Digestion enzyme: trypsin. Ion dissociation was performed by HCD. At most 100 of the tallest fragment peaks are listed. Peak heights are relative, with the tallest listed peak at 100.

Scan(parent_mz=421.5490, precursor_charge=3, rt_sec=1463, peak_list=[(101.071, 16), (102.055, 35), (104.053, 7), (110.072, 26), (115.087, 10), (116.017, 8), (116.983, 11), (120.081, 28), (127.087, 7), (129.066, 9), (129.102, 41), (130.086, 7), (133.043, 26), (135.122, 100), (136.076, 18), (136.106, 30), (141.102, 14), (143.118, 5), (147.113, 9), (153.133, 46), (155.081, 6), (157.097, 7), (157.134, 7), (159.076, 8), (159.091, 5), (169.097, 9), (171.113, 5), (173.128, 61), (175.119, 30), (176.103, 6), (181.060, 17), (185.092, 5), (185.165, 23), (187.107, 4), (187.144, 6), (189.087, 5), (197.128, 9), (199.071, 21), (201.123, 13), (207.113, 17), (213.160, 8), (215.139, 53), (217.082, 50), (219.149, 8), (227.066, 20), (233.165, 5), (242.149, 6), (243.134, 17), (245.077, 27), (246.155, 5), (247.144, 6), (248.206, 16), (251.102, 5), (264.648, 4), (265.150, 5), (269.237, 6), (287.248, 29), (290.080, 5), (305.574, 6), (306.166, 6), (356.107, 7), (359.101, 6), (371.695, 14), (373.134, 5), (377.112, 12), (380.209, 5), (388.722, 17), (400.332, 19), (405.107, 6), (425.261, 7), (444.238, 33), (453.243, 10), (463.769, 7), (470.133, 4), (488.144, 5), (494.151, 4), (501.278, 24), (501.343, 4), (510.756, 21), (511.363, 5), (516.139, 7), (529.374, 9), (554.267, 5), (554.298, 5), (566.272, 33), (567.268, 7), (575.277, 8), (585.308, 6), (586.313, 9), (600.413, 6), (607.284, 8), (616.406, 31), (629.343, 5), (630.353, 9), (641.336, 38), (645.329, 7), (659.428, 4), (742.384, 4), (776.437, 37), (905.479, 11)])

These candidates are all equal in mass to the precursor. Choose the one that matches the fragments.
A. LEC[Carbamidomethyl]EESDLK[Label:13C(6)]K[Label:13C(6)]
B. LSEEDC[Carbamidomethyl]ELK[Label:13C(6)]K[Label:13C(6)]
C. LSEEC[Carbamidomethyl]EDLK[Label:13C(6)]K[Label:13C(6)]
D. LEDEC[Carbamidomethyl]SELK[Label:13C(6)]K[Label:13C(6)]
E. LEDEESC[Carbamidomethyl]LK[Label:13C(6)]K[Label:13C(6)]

Selected: D, LEDEC[Carbamidomethyl]SELK[Label:13C(6)]K[Label:13C(6)].

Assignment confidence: 99%
Assigned peaks: y1-H2O (135.122), a2 (215.139), y1 (153.133), y6 (776.437), imm. E (102.055), y7-H2O++ (444.238), y9-H2O++ (566.272), y5 (616.406), y1-NH3 (136.106), y2 (287.248), imm. C(cam) (133.043), y8++ (510.756), y3 (400.332), b2 (243.134), y6++ (388.722), int. EC[Carbamidomethyl]S (377.112), y7 (905.479), y7++ (453.243), y4 (529.374), y9++ (575.277), y2-H2O (269.237), int. EC[Carbamidomethyl]S-H2O (359.101), int. DEC[Carbamidomethyl] (405.107), y4-H2O (511.363), y6-NH3++ (380.209)